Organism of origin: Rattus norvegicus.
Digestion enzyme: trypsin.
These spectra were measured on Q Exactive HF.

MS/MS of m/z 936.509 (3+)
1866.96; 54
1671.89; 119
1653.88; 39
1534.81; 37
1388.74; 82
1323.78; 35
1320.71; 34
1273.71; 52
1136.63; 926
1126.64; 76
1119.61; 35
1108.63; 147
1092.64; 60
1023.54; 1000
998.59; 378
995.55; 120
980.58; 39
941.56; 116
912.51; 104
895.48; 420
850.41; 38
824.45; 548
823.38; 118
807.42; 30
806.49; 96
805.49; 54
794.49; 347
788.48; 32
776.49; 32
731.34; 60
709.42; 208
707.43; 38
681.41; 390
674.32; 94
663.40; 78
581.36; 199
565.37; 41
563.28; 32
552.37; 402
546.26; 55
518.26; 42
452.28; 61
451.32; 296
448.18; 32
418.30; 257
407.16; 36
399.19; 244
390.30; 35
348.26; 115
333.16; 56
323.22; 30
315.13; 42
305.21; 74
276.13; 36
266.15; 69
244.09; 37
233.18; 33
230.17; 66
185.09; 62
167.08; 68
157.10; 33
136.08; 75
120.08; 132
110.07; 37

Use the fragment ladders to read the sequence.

Converting the precursor at m/z 936.509 (3+) to neutral mass gives 2806.505 Da.

For the y series, read from the C-terminus and start from water plus a proton (19.018):
y1 451.32: +432.30 = K(+304.21)
y2 552.37: +101.05 = T
y3 681.41: +129.04 = E
y4 794.49: +113.08 = L/I
y5 941.56: +147.07 = F
y6 998.59: +57.03 = G
y7 1126.64: +128.05 = Q
y8 1273.71: +147.07 = F
y9 1388.74: +115.03 = D
y? 1671.89: +283.15 = tentatively P + W, order unknown
Beyond the last y ion, up to the whole peptide (MH+): 1135.62 = an unassigned stretch

With a proton (1.007) as the starting point, the b ladder from the N-terminus reads:
b1 418.30: +417.29 = L/I with the terminal +304.21
b2 581.36: +163.06 = Y
b3 709.42: +128.06 = Q
b4 824.45: +115.03 = D
b5 895.48: +71.03 = A
b6 1023.54: +128.06 = Q
b7 1136.63: +113.09 = L/I
b9 1320.71: +184.08 = tentatively P + S, order unknown
b11 1534.81: +214.10 = tentatively D + V, order unknown
b? 1866.96: +332.15 = an unassigned stretch

Given the precursor mass, the b ion at 1320.71 and the y ion at 1388.74 break bonds that are 99.07 apart: V

Putting the steps together: [TMTpro]-LYQDAQL{184.08}VDFQGFLETK[TMTpro]. This is not a full sequence. L stands for leucine or isoleucine, which have the same mass.

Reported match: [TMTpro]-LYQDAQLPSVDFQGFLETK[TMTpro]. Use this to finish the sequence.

- PS: calculated 184.085, observed 184.08
Calculated mass 2806.504 Da; observed 2806.505 Da.

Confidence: confident
Peak assignments:
- 120.08: immonium F
- 136.08: immonium Y
- 157.10: internal PS-CO
- 167.08: internal PS-H2O
- 185.09: internal PS
- 244.09: internal QD
- 276.13: internal FQ
- 305.21: whole tag
- 315.13: internal QDA
- 333.16: internal FQG
- 390.30: a1
- 399.19: internal PSVD
- 407.16: internal YQD
- 418.30: b1
- 448.18: internal DFQG
- 451.32: y1
- 546.26: internal PSVDF
- 552.37: y2
- 581.36: b2
- 663.40: y3-H2O
- 674.32: internal PSVDFQ
- 681.41: y3
- 709.42: b3
- 776.49: y4-H2O
- 794.49: y4
- 807.42: b4-NH3
- 824.45: b4
- 895.48: b5
- 941.56: y5
- 980.58: y6-H2O
- 995.55: a6
- 998.59: y6
- 1023.54: b6
- 1108.63: y7-H2O
- 1119.61: b7-NH3
- 1126.64: y7
- 1136.63: b7
- 1273.71: y8
- 1320.71: b9
- 1388.74: y9
- 1534.81: b11
- 1653.88: y12-H2O
- 1671.89: y12
- 1866.96: b14